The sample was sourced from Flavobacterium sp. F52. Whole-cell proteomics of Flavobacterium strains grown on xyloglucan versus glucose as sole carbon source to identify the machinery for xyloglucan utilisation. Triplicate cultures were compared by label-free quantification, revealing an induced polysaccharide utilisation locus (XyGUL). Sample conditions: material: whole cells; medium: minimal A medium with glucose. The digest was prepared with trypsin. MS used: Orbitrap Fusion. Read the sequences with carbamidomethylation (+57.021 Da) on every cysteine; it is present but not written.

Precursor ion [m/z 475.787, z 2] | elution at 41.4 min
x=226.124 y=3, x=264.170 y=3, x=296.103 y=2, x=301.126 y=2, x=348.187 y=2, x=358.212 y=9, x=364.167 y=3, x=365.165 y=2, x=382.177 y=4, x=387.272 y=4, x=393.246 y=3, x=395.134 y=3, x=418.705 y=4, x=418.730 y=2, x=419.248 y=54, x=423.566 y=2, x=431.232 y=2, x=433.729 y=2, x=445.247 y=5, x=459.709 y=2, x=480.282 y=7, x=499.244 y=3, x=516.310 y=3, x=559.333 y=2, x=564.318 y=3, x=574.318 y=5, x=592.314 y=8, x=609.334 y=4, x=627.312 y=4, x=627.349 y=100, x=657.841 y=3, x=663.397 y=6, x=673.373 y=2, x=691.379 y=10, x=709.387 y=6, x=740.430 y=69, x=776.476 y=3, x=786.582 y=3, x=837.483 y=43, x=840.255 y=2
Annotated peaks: 393.25: y3 +FVK | 480.28: y4 +S | 627.35: y5 +F | 740.43: y6 +I | 837.48: y7 +P | 419.25: y7++ | 609.33: y5-H2O | 358.21: PIF internal | 364.17: FSF-H2O internal | 382.18: FSF internal | 592.31: PIFSF internal | 691.38: PIFSFV internal
Likeliest peptide: IPIFSFVK
Estimated confidence: 99%
Calculated monoisotopic mass: 949.5637 Da | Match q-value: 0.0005 | Stretches of unproven order: F6-K8